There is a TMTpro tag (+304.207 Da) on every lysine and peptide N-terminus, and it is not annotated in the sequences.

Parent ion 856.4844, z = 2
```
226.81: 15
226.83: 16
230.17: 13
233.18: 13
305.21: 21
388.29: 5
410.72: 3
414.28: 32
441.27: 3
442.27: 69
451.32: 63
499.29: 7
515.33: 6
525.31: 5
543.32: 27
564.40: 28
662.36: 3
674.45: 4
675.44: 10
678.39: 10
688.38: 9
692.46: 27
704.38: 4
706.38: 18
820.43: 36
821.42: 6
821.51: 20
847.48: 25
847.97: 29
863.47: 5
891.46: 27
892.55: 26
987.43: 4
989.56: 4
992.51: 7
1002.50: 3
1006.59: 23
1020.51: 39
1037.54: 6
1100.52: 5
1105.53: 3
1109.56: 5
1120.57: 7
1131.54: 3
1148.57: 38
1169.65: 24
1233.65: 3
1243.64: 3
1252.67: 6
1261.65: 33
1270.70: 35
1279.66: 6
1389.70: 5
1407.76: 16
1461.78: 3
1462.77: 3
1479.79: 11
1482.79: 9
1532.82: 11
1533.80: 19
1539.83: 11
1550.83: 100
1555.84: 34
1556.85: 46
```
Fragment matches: cleaved tag 305.21, b4 2+ 410.72, a1 414.28, b1 442.27, y1 451.32, a2 515.33, b2-H2O 525.31, b2 543.32, y2 564.40, y3-H2O 674.45, y3-NH3 675.44, a3 678.39, b3-H2O 688.38, y3 692.46, b3 706.38, b4 820.43, y4 821.51, parent-H2O 2+ 847.48, parent-NH3 2+ 847.97, a5 863.47, b5 891.46, y5 892.55, y6-NH3 989.56, a6 992.51, b6-H2O 1002.50, y6 1006.59, b6 1020.51, a7 1120.57, b7-NH3 1131.54, b7 1148.57, y7 1169.65, a8 1233.65, b8-H2O 1243.64, b8 1261.65, y8 1270.70
Top candidate: HTYNAEQLK
Match probability: 0.99
Mods: only the fixed ones
Monoisotopic mass: 1710.9550 Da
Error: -0.4 ppm
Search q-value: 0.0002
From protein: Aconitate hydratase A (leuC, Q6MJJ3)
Protein positions: 730-738
Organism: Bdellovibrio bacteriovorus

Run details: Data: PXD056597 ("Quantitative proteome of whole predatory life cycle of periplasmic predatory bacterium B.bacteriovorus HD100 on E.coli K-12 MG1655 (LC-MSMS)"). The sample analysed here came from Bdellovibrio bacteriovorus HD100. The sample: strain: HD100 and K-12 MG1655; material: cell pellet; genotype: wild type; medium: Ca/HEPES buffer. Protein cleavage by trypsin. For these measurements the instrument was Orbitrap Fusion Lumos.